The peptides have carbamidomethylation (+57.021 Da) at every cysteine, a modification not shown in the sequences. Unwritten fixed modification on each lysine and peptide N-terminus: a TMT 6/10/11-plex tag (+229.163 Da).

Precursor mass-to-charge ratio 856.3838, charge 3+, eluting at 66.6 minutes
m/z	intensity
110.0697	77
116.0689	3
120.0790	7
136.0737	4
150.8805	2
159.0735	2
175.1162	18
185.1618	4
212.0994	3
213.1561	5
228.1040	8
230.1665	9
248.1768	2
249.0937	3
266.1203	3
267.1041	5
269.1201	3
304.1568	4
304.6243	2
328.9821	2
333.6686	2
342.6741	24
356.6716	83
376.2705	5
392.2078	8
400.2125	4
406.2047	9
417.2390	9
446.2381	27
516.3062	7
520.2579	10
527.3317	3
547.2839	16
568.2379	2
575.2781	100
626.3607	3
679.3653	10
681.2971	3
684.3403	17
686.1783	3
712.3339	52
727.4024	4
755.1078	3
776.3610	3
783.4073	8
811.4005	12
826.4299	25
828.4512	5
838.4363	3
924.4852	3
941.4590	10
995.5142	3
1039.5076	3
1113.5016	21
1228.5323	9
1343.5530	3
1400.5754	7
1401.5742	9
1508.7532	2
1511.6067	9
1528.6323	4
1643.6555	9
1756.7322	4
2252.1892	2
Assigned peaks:
mz,ion
175.1162,y1 +R
304.1568,y2 +E
417.2390,y3 +I
516.3062,y4 +V
679.3653,y5 +Y
826.4299,y6 +F
941.4590,y7 +N[Deamidated]
1113.5016,y9 +GD
1228.5323,y10 +D
1343.5530,y11 +D
1400.5754,y12 +G
1528.6323,y13 +Q
1643.6555,y14 +D
1756.7322,y15 +I
446.2381,b2 +TD
575.2781,b3 +E
712.3339,b4 +H
356.6716,b4++
811.4005,b5 +V
406.2047,b5++
924.4852,b6 +I
1039.5076,b7 +D
520.2579,b7++
400.2125,y3-NH3
1511.6067,y13-NH3
547.2839,a3
684.3403,a4
783.4073,a5
185.1618,internal VI-CO
213.1561,internal VI
249.0937,internal EH-H2O
267.1041,internal EH
110.0697,Imm-H
120.0790,Imm-F
136.0737,Imm-Y
230.1665,cleaved tag
1401.5742,y12 isotope
Suggested sequence: TDEHVIDQGDDGDN[Deamidated]FYVIER [confident]
Mods: deamidation on N14
Mass error: -14.3 ppm
Explained intensity: 85%
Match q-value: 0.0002
From protein: cAMP-dependent protein kinase type II-alpha regulatory subunit (Prkar2a, P12367)
Observed mass: 2566.130 Da

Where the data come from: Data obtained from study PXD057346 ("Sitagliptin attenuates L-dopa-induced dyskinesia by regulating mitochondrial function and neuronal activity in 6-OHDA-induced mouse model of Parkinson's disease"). The origin of the sample is Mus musculus. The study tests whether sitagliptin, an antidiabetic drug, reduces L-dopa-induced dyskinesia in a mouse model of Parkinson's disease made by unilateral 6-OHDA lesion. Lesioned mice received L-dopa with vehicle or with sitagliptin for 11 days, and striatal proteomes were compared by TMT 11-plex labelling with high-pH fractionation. The sample: run type: fraction series; material: striatum; mixed conditions: vehicle + L-dopa and sitagliptin + L-dopa; fraction: fraction 09. Proteins were digested with trypsin. How were the spectra acquired? On Orbitrap Exploris 240, using HCD.